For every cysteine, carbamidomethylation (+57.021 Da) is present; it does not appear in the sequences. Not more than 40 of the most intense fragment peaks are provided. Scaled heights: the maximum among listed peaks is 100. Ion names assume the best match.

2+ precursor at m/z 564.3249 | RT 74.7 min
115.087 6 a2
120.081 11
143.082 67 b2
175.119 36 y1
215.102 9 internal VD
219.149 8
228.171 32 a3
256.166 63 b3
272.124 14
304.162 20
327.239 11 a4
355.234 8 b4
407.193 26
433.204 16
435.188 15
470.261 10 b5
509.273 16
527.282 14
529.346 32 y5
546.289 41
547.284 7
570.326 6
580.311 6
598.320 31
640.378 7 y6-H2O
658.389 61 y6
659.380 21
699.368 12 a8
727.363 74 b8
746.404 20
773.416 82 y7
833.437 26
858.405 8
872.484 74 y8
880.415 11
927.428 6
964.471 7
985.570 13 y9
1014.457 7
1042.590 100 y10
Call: [Dimethyl]-GGIVDEGALLR [0.90]
Molecular formula: C49H86N14O16
Calculated monoisotopic mass: 1126.6346 Da
Precursor error: +0.6 ppm
Matched intensity: 67%
Bond coverage: 8 of 10
Protein match: D-3-phosphoglycerate dehydrogenase (Phgdh, Q61753)
Taxon: Mus musculus
Order not shown by the fragments: G7-A8

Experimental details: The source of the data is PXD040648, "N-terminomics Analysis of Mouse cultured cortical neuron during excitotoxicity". Taxon: Mus musculus. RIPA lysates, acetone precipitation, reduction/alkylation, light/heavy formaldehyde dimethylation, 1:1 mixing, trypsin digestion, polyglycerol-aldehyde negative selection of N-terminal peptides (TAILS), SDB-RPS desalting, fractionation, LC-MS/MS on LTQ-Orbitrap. Experimental condition: strain: C57BL/6; material: primary cortical neurons (embryonic, 7 days in vitro); medium: neurobasal medium with B27; extract: N-terminal peptide enrichment (TAILS); fraction: fraction 1. The protein sample was treated with trypsin for digestion. Mass spectrometer LTQ Orbitrap, fragmentation HCD.